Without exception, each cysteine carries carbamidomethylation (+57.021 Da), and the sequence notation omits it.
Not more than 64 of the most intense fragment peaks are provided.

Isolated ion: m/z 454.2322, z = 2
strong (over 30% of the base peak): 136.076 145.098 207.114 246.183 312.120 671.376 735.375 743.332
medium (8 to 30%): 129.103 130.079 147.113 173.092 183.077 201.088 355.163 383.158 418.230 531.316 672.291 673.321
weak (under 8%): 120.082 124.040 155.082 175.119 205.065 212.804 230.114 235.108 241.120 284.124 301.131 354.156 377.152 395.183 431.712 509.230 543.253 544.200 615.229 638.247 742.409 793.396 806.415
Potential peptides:
1) TAGM[+15.9949]IGDVK | high
Elemental formula: C37H66N10O14S
Calculated mass: 906.4481 Da
Precursor mass error: +2.0 ppm
Matched intensity: 40%
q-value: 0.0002
Residues whose order the peaks leave open: G6-D7
Peak annotations:
  147.113 y1
  246.183 y2
  418.230 y4
  531.316 y5
  735.375 y7
  806.415 y8
  173.092 b2
  230.114 b3
  377.152 b4
  129.103 y1-H2O
  671.376 y7-CH4SO
  742.409 y8-CH4SO
  155.082 b2-H2O
  145.098 a2

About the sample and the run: The sample material stems from Brucella abortus. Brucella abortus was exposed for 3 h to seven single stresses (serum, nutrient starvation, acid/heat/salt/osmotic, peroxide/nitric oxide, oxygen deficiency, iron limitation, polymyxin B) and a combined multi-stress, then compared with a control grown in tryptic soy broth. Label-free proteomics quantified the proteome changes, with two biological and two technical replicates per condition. Conditions of this sample: strain: 104-M; material: cells. Proteolysis was carried out with trypsin. Which instrument? Q Exactive.